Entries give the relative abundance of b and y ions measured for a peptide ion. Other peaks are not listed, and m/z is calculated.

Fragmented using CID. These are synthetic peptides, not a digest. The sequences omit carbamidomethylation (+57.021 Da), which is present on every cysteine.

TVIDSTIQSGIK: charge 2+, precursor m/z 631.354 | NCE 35
201.123 270 b2
260.197 60 y2
314.207 100 b3
317.218 60 y3
404.250 210 y4
429.234 130 b4
516.266 80 b5
531.295 839 y10++
532.309 260 y5
580.830 80 y11++
617.314 80 b6
645.393 210 y6
730.398 50 b7
746.441 190 y7
833.473 310 y8
858.457 90 b8
945.489 60 b9
948.500 529 y9
1002.510 120 b10
1061.584 999 y10
1115.594 220 b11

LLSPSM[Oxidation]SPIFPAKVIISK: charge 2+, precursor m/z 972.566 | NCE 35
314.207 20 b3
347.229 40 y3
460.313 60 y4
498.292 20 b5
501.821 20 y9++
558.363 10 y10++
559.381 40 y5
606.889 30 y11++
645.328 40 b6
650.405 40 y12++
687.476 50 y6
693.378 20 b13++
723.923 60 y13++
732.360 40 b7
742.913 30 b14++
758.513 80 y7
767.439 80 y14++
799.455 40 b15++
815.965 999 y15++
829.412 50 b8
855.566 320 y8
855.997 110 b16++
859.482 899 y16++
899.513 130 b17++
916.023 140 y17++
942.496 240 b9
1002.635 130 y9
1089.565 140 b10
1115.719 50 y10
1186.618 40 b11
1212.771 450 y11
1257.655 20 b12
1299.803 200 y12
1385.750 10 b13
1446.839 40 y13
1484.818 160 b14
1533.871 40 y14
1597.902 100 b15
1630.924 40 y15
1710.986 100 b16
1717.956 20 y16
1798.018 20 b17

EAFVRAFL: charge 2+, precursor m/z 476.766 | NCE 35
201.087 96 b2
279.170 538 y2
302.166 38 b5++
303.192 19 y5++
348.155 96 b3
350.207 192 y3
376.726 269 y6++
411.219 211 b7++
447.224 58 b4
506.309 999 y4
603.325 38 b5
605.377 346 y5
674.362 38 b6
752.445 307 y6
821.430 173 b7

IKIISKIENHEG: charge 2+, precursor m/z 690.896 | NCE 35
242.186 139 b2
342.141 114 y3
355.270 190 b3
398.786 25 b7++
413.706 51 y7++
456.184 126 y4
457.222 126 y8++
463.308 25 b8++
468.354 126 b4
513.764 51 y9++
520.329 38 b9++
555.386 89 b5
570.306 392 y10++
585.226 291 y5
588.859 417 b10++
634.354 303 y11++
653.380 999 b11++
683.481 89 b6
698.310 89 y6
796.565 139 b7
826.405 164 y7
913.437 594 y8
925.608 190 b8
1026.521 443 y9
1039.651 89 b9
1139.605 493 y10
1176.710 38 b10